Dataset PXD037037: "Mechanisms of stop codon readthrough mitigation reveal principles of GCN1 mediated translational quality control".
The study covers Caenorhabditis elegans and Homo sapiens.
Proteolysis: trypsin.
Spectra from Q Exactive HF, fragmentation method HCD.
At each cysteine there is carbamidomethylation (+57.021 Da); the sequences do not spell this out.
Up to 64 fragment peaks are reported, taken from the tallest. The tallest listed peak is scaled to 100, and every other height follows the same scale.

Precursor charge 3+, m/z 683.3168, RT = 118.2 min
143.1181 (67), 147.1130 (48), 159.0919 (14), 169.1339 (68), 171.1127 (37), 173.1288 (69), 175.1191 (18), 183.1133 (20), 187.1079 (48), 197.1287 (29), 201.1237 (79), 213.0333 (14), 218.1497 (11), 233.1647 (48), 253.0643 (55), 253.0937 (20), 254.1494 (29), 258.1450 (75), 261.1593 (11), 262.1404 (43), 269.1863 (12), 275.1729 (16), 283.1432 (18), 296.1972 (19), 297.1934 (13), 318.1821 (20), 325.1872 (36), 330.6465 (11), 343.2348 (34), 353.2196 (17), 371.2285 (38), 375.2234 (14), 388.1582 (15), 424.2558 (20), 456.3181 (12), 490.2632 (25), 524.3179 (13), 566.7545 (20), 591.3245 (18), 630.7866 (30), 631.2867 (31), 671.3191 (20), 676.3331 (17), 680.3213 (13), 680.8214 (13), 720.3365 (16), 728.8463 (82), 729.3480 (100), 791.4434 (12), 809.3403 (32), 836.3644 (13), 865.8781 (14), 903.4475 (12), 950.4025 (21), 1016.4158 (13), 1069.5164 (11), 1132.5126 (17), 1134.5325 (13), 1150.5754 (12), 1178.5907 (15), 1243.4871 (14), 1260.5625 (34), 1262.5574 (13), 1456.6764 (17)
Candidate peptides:
  GIFICDGSQ(deam)HEADELIDK (confidence 65%)
Peak assignments: 147.1130: y1, 262.1404: y2, 375.2234: y3, 1069.5164: y9, 809.3403: y14^2, 865.8781: y15^2, 171.1127: b2, 318.1821: b3, 143.1181: a2